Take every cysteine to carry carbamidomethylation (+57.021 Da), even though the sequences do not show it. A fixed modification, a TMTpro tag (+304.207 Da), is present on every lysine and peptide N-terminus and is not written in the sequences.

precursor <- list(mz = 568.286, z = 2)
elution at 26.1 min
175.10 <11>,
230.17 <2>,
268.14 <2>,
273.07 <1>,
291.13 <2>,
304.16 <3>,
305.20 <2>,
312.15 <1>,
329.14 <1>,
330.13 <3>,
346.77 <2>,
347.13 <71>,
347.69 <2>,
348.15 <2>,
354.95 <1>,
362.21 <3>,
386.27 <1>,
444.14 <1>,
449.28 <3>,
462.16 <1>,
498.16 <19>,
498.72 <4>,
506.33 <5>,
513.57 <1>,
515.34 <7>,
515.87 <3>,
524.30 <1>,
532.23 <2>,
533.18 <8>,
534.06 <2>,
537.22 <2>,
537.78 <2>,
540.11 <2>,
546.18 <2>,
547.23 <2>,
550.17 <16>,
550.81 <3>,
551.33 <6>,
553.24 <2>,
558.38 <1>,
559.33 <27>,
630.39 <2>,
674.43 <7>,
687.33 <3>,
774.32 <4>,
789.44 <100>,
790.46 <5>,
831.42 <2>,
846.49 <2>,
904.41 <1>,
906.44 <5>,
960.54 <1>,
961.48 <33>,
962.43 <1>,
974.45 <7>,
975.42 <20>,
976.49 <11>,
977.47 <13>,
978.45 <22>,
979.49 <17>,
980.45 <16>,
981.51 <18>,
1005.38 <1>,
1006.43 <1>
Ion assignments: y1 +R 175.10 | y3 +GD 347.13 | y5 +AD 533.18 | y7 +GP 687.33 | y8 +S 774.32 | b1 +G 362.21 | b2 +S 449.28 | b3 +G 506.33 | b5 +PA 674.43 | b6 +D 789.44 | b7 +G 846.49 | b8 +D 961.48 | y3-NH3 330.13 | y5-H2O 515.34 | precursor-H2O++ 559.33 | y5 isotope 534.06 | b6 isotope 790.46 | b8 isotope 962.43
Peptide call: GSGPADGDR
Match probability: 99%
Cleavages seen: 8 of 8
Source protein: serine-type D-Ala-D-Ala carboxypeptidase (KY5_3489c, A0A291QAI1)
Location: 473-481
Neutral mass: 1134.557 Da
Residues whose order the peaks leave open: none

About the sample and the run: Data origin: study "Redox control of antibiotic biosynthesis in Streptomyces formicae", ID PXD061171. The biological material was derived from Streptomyces formicae. Biomass from SFM agar (5 days, cellophane) lysed in SDS, chloroform/methanol precipitation, trypsin digestion in SDC, TMT16plex labelling, pooled, high-pH reversed-phase fractionation, LC-MS/MS on Orbitrap Eclipse. Experimental condition: material: whole-cell biomass; medium: SFM agar; time: 5 days growth. The proteins underwent trypsin digestion. For these measurements the instrument was Orbitrap Eclipse and fragmentation was done by CID. Expect fragment mass errors of up to 0.5 m/z.